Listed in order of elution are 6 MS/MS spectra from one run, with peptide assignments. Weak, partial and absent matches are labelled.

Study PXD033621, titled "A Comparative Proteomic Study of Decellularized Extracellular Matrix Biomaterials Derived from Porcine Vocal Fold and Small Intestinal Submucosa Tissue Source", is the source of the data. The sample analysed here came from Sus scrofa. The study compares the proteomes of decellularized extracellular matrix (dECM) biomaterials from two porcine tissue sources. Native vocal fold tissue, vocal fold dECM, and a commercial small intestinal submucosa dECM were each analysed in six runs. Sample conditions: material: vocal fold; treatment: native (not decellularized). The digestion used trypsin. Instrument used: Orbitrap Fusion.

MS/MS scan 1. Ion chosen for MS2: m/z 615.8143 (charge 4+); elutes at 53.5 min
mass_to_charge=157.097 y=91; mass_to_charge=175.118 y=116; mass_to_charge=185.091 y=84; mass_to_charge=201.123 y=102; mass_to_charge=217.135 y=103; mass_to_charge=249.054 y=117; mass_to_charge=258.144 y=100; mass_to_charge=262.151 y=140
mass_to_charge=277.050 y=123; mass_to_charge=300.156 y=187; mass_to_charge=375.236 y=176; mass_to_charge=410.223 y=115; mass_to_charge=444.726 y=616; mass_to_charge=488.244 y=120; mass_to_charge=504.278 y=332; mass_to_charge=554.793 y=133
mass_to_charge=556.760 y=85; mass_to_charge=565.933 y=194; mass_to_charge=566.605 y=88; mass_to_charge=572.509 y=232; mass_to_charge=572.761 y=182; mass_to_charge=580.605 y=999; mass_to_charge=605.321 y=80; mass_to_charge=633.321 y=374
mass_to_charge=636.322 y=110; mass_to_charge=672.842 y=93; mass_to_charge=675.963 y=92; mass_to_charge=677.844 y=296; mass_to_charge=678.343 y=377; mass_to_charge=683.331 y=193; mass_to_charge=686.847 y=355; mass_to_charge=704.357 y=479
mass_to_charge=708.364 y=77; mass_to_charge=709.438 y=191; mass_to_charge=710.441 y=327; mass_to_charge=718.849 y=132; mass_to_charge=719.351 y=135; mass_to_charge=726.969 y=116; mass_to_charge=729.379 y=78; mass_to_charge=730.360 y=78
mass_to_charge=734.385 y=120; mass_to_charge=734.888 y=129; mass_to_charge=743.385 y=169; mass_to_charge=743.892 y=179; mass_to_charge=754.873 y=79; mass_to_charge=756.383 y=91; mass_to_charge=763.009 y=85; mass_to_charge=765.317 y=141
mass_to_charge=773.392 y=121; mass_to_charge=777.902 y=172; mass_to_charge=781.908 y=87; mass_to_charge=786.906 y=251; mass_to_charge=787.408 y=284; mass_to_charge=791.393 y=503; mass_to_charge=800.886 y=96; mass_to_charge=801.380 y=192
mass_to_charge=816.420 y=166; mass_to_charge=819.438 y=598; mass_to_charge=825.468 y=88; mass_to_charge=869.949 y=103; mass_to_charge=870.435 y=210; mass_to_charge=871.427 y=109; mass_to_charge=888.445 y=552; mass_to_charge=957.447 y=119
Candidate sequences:
1. AK[Carboxymethyl]GPSREPQVYTLSPSAEELSR, probability 70%
Peaks accounted for:
- y1 +R, 175.118
- y2 +S, 262.151
- y3 +L, 375.236
- y4 +E, 504.278
- y5 +E, 633.321
- y6 +A, 704.357
- y7 +S, 791.393
- y8 +P, 888.445
- y8^2+, 444.726
- y9^2+ +S, 488.244
- b2 +AK[Carboxymethyl], 258.144
- b10^2+, 554.793
- b11^2+ +Y, 636.322
- b12^2+ +T, 686.847
- b13^2+ +L, 743.385
- b14^2+ +S, 786.906
- y8-H2O, 870.435
- y8-NH3, 871.427
- b12-H2O^2+, 677.844
- b12-NH3^2+, 678.343
- b13-H2O^2+, 734.385
- b14-H2O^2+, 777.902
- b16-H2O^2+, 869.949
- int PS-CO, 157.097
- int PS, 185.091
- int LS, 201.123
- b13-H2O^2+ isotope, 734.888
- b13^2+ isotope, 743.892
- b14^2+ isotope, 787.408

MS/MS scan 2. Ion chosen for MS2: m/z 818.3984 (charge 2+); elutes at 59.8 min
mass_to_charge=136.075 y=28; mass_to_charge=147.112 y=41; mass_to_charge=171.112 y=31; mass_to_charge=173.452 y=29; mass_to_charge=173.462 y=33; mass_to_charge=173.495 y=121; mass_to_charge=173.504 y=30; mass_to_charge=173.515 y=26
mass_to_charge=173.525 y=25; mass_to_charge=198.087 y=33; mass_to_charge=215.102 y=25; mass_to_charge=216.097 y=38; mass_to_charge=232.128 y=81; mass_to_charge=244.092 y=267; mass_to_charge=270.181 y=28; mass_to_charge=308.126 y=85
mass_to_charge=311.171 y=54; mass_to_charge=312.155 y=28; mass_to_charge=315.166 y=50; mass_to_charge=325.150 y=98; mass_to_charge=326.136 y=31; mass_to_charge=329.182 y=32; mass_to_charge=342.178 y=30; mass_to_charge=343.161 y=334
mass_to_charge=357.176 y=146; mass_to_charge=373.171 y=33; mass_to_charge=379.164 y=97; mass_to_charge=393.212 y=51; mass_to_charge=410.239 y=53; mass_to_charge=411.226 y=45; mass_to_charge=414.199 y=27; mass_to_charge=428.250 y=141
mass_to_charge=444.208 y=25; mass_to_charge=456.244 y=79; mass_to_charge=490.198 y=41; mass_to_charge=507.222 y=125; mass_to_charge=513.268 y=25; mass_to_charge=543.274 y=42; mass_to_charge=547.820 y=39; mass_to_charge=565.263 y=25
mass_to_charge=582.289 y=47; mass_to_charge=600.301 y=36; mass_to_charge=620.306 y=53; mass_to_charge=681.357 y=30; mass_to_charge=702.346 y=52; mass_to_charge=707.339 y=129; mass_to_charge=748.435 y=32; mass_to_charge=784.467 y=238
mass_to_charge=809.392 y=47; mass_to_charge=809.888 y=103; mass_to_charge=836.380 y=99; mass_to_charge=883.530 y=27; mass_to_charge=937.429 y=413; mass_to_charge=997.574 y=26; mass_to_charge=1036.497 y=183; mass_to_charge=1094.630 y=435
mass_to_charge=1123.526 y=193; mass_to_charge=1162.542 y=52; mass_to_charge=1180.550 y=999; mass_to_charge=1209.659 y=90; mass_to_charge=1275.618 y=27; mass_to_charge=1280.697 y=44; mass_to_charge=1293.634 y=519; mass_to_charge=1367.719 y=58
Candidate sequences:
1. VN[Deamidated]QIGSVTESIQAC[Carboxymethyl]K, probability 50%
2. VN[Deamidated]QIGSVTESLQAC[Carboxymethyl]K, probability 50%
Peaks accounted for (best match):
- y1 +K, 147.112
- y2 +C[Carboxymethyl], 308.126
- y3 +A, 379.164
- y4 +Q, 507.222
- y5 +I, 620.306
- y6 +S, 707.339
- y7 +E, 836.380
- y8 +T, 937.429
- y9 +V, 1036.497
- y10 +S, 1123.526
- y11 +G, 1180.550
- y12 +I, 1293.634
- b2 +VN[Deamidated], 215.102
- b3 +Q, 343.161
- b4 +I, 456.244
- b5 +G, 513.268
- b6 +S, 600.301
- y4-NH3, 490.198
- y11-H2O, 1162.542
- y12-H2O, 1275.618
- y13-H2O^2+, 702.346
- b3-H2O, 325.150
- b3-NH3, 326.136
- b6-H2O, 582.289
- b7-H2O, 681.357
- a3, 315.166
- a4, 428.250
- parent-H2O^2+, 809.392
- parent-NH3^2+, 809.888
- int IG, 171.112
- int N[Deamidated]Q-CO, 216.097
- int N[Deamidated]Q, 244.092
- int SIQ-H2O, 311.171
- int SIQ, 329.182
- int N[Deamidated]QI, 357.176
- int N[Deamidated]QIG, 414.199

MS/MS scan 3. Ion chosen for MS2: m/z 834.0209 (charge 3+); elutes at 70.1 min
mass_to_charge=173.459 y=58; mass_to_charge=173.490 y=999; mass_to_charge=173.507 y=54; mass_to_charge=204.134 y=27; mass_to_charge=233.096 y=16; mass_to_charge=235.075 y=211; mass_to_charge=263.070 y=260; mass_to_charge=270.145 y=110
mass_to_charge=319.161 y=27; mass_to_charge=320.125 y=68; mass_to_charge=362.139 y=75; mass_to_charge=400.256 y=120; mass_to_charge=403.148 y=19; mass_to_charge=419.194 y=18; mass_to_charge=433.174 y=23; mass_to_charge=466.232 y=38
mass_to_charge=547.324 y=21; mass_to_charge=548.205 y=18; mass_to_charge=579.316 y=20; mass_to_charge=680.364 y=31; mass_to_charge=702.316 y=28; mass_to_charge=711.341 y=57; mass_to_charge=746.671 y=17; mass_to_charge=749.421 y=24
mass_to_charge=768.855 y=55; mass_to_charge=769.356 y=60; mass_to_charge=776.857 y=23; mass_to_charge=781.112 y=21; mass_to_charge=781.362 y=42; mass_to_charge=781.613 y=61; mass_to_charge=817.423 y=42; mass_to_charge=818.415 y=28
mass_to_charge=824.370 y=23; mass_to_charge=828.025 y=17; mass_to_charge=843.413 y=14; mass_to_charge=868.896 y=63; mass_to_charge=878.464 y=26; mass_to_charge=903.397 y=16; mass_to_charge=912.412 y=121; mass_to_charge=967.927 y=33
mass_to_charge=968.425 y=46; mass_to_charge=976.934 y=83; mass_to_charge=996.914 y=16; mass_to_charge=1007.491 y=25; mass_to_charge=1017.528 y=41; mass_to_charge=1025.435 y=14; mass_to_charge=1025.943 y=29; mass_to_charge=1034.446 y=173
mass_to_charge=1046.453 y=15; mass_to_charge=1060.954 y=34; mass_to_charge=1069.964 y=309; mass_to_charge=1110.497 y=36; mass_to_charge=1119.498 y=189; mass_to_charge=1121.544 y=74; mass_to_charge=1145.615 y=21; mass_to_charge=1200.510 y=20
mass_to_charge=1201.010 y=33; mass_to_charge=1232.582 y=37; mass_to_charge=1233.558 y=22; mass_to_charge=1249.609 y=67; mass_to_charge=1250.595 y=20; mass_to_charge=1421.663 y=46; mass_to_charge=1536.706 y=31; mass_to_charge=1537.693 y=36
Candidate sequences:
1. TC[Carboxymethyl]VADESAEN[Deamidated]C[Carboxymethyl]DKSIHTLFGDK, probability 65%
2. TC[Carboxymethyl]VADESAEN[Deamidated]C[Carboxymethyl]DKSLHTLFGDK, probability 35%
Peaks accounted for (best match):
- y3 +GDK, 319.161
- y4 +F, 466.232
- y5 +L, 579.316
- y6 +T, 680.364
- y7 +H, 817.423
- y9 +SI, 1017.528
- y12 +C[Carboxymethyl]DK, 1421.663
- y12^2+, 711.341
- y13 +N[Deamidated], 1536.706
- y13^2+, 768.855
- y15^2+ +AE, 868.896
- y16^2+ +S, 912.412
- y17^2+ +E, 976.934
- y18^2+ +D, 1034.446
- y19^2+ +A, 1069.964
- y20^2+ +V, 1119.498
- y20^3+, 746.671
- b2 +TC[Carboxymethyl], 263.070
- b3 +V, 362.139
- b4 +A, 433.174
- b5 +D, 548.205
- y14-H2O^2+, 824.370
- y16-H2O^2+, 903.397
- y17-H2O^2+, 967.927
- y17-NH3^2+, 968.425
- y18-H2O^2+, 1025.435
- y18-NH3^2+, 1025.943
- y19-H2O^2+, 1060.954
- y20-H2O^2+, 1110.497
- a2, 235.075
- parent-H2O^3+, 828.025
- int FGD, 320.125
- int ADES, 403.148
- y13^2+ isotope, 769.356

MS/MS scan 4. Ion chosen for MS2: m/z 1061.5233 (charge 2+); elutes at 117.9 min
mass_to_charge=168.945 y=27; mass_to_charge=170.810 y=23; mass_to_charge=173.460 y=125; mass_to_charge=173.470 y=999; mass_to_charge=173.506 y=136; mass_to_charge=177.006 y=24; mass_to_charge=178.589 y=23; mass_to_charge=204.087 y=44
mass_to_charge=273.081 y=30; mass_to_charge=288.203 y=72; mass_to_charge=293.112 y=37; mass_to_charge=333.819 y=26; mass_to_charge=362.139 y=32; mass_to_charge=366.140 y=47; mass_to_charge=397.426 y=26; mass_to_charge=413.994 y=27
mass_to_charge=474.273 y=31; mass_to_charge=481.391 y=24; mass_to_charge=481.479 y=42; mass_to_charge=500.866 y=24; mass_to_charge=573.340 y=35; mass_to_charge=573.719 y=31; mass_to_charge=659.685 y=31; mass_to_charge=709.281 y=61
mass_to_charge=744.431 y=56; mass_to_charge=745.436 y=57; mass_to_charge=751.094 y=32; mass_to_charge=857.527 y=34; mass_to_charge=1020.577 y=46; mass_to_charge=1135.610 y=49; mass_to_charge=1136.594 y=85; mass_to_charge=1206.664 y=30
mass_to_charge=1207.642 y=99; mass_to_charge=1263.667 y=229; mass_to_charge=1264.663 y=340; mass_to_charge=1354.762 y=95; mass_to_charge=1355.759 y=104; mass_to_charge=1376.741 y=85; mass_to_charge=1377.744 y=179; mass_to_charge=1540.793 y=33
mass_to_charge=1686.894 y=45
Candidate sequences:
1. TTYESYLGADYITAVAN[Deamidated]LR, probability 85%
Error: +2.6 ppm
Peaks accounted for:
- y2 +LR, 288.203
- y4 +AN[Deamidated], 474.273
- y5 +V, 573.340
- y7 +TA, 745.436
- y10 +DYI, 1136.594
- y11 +A, 1207.642
- y12 +G, 1264.663
- y13 +L, 1377.744
- y14 +Y, 1540.793

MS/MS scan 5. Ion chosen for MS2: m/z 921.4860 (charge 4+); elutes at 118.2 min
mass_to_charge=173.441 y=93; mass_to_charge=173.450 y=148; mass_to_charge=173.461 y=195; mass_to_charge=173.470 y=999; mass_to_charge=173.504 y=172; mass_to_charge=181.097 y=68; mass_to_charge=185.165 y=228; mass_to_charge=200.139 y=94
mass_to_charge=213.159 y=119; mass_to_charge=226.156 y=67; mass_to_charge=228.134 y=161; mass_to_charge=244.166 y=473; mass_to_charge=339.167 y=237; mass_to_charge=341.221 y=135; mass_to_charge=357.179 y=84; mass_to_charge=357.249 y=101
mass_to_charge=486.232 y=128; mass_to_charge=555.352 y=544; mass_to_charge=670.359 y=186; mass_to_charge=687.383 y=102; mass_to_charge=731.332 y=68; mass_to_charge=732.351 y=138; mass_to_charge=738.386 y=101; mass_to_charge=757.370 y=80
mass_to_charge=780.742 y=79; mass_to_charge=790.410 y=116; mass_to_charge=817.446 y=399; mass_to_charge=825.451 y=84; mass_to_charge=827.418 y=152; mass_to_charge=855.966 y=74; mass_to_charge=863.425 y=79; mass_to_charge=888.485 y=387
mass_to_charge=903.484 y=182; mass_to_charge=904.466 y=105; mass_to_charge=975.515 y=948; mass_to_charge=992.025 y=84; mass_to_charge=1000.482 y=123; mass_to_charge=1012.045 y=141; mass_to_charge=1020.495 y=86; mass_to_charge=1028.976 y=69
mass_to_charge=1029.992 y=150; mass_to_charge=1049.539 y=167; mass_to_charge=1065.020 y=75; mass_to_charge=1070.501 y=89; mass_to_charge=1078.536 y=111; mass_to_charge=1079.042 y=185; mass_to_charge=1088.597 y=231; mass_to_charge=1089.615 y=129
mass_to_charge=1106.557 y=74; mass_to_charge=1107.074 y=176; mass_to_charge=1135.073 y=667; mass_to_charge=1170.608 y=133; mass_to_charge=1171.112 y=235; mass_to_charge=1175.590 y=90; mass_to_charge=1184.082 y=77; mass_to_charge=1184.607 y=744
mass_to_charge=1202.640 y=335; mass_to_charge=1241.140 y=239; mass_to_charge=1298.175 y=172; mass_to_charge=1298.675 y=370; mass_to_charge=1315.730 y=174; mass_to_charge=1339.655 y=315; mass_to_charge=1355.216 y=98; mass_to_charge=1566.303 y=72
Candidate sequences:
1. LVQFQAPHLTGPHLGLESGN[Deamidated]GGGVINLSAFDPTLPK, probability 70%
Peaks accounted for:
- y2 +PK, 244.166
- y3 +L, 357.249
- y5 +PT, 555.352
- y7 +FD, 817.446
- y8 +A, 888.485
- y9 +S, 975.515
- y10 +L, 1088.597
- y11 +N, 1202.640
- y12 +I, 1315.730
- b2 +LV, 213.159
- b3 +Q, 341.221
- b6 +FQA, 687.383
- b19^2+, 992.025
- b20^2+ +N[Deamidated], 1049.539
- b22^2+ +GG, 1106.557
- b23^2+ +G, 1135.073
- b24^2+ +V, 1184.607
- b25^2+ +I, 1241.140
- b26^2+ +N, 1298.175
- b27^3+ +L, 903.484
- y2-H2O, 226.156
- b6-NH3, 670.359
- b8-NH3, 904.466
- b24-H2O^2+, 1175.590
- a2, 185.165
- int VQ-CO, 200.139
- int VQ, 228.134
- b26^2+ isotope, 1298.675

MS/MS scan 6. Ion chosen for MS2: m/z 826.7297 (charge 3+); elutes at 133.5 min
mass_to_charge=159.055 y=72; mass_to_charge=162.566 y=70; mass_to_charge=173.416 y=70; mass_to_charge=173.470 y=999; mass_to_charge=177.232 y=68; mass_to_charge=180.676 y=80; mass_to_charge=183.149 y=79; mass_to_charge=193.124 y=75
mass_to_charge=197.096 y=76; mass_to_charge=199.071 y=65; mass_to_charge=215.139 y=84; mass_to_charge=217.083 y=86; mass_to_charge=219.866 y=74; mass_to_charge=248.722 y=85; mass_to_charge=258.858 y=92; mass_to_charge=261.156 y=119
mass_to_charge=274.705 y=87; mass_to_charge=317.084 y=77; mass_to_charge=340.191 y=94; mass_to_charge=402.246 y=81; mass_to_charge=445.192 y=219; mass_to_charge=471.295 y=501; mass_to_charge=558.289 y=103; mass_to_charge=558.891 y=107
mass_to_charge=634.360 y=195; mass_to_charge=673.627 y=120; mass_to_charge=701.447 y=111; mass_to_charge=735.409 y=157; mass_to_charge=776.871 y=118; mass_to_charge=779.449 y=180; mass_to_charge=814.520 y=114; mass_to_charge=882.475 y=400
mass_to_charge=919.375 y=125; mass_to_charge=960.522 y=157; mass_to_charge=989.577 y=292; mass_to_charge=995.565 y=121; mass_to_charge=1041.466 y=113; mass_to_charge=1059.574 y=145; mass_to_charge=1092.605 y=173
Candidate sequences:
1. SDIEIEN[Deamidated]GFFSENIFTYPLNK, probability 80%
2. SDIEIENGFFSEN[Deamidated]IFTYPLNK, probability 10%
Peaks accounted for (best match):
- y2 +NK, 261.156
- y4 +PL, 471.295
- y5 +Y, 634.360
- y6 +T, 735.409
- y7 +F, 882.475
- y8 +I, 995.565
- b4, 445.192
- b5 +I, 558.289